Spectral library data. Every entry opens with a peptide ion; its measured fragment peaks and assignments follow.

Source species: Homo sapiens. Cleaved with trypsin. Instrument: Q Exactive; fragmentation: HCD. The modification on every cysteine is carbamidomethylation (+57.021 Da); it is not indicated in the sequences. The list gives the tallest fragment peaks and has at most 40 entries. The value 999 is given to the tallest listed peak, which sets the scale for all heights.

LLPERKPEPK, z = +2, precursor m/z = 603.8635
108.9476:33
129.1021:231 <y1-H2O>
130.0862:23 <y1-NH3>
147.1125:68 <y1>
175.1186:25
186.1234:23
199.1803:486 <a2>
226.1546:163 <y2-H2O>
227.1029:23 <PE internal>
227.1751:125 <b2>
244.1653:418 <y2>
260.1966:24
326.1901:27
343.1973:26
361.2440:23
362.2472:30
369.1998:34
417.7263:68
426.7314:61
470.2609:34 <y4>
481.7734:208 <y8-H2O++>
490.7785:999 <y8++>
511.2607:34
511.2995:27 <PERK internal>
538.3151:25 <y9-H2O++>
539.8161:41
547.3206:142 <y9++>
594.8585:79 <precursor-H2O++>
737.3922:226 <PERKPE internal>
737.4653:57 <b6>
754.4549:33 <y6>
796.3813:161
834.4440:31
852.4550:85
883.4950:29 <y7>
935.5645:59 <a8>
962.5399:69 <y8-H2O>
963.5592:390 <b8>
980.5495:881 <y8>
1021.5294:52
P(correct): 99%